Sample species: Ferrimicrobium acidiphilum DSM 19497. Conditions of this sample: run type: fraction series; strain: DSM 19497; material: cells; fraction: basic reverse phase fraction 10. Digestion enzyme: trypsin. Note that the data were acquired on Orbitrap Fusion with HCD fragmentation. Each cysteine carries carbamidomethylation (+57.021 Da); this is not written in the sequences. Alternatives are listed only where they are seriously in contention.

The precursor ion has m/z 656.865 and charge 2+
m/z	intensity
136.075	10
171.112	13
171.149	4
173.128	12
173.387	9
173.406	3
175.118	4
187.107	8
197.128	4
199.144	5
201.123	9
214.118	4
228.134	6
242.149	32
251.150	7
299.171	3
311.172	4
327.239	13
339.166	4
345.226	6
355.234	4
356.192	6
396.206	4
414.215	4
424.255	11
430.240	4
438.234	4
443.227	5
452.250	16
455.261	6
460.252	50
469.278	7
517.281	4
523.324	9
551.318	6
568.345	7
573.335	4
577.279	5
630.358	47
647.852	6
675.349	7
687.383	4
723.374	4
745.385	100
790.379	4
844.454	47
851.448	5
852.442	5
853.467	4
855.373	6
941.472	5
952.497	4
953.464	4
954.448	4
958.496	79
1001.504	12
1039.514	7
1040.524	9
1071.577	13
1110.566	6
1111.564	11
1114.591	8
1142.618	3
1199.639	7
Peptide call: LGALNVDGLPSTR
Certainty: high, 99%
Lower-ranked matches: none
Modifications: none
Chemical formula: C56H97N17O19
Monoisotopic mass: 1311.7147 Da
Explained intensity: 68%
Organism: Ferrimicrobium acidiphilum
Measured neutral mass: 1311.715 Da
Order not shown by the fragments: P10-T12
Matched peaks:
mz,ion
171.112,b2
175.118,y1
214.118,NV internal
228.134,LN internal
242.149,b3
299.171,ALN internal
327.239,a4
355.234,b4
356.192,GALN internal
414.215,y8-NH3^2
443.227,y4-NH3
452.250,b5-NH3
460.252,y4
469.278,b5
551.318,b6-NH3
568.345,b6
573.335,y5
630.358,y6
647.852,p-H2O^2
723.374,b8-NH3
745.385,y7
844.454,y8
941.472,y9-NH3
958.496,y9
1071.577,y10
1142.618,y11
1199.639,y12